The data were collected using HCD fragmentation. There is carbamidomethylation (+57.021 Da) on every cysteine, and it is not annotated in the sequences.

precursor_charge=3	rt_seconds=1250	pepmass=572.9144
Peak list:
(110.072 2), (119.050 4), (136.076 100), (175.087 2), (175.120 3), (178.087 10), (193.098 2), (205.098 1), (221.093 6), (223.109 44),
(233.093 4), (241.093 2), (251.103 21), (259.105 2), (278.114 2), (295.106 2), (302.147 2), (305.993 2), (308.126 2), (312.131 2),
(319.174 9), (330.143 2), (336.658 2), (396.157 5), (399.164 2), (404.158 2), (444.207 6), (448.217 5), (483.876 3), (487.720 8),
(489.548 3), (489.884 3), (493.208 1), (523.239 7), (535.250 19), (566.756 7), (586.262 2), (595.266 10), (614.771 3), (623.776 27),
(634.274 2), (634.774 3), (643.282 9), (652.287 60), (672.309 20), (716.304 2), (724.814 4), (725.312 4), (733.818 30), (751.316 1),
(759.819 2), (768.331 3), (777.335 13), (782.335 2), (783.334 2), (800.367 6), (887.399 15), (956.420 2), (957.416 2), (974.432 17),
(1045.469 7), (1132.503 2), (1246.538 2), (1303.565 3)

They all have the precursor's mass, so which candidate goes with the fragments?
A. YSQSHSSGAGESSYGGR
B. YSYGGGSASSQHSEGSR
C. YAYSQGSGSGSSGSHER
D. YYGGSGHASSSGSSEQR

Best fit: B
Matched b and y ions by option: 4 for A, 23 for B, 4 for C and 5 for D.

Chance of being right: 99%
Matched peaks: 175.120 [y1], 319.174 [y3], 448.217 [y4], 535.250 [y5], 672.309 [y6], 336.658 [y6++], 800.367 [y7], 887.399 [y8], 444.207 [y8++], 974.432 [y9], 487.720 [y9++], 1045.469 [y10], 523.239 [y10++], 1132.503 [y11], 566.756 [y11++], 595.266 [y12++], 1246.538 [y13], 623.776 [y13++], 1303.565 [y14], 652.287 [y14++], 733.818 [y15++], 489.548 [y15+++], 777.335 [y16++], 251.103 [b2], 302.147 [y3-NH3], 783.334 [y7-NH3], 956.420 [y9-H2O], 586.262 [y12-H2O++], 614.771 [y13-H2O++], 643.282 [y14-H2O++], 724.814 [y15-H2O++], 725.312 [y15-NH3++], 768.331 [y16-H2O++], 233.093 [b2-H2O], 396.157 [b3-H2O], 223.109 [a2], 193.098 [int. YG-CO], 221.093 [int. YG], 259.105 [int. GGGS], 278.114 [int. YGG], 308.126 [int. SYG], 110.072 [Imm-H], 136.076 [Imm-Y], 489.884 [y15+++ 13C], 957.416 [y9-H2O 13C]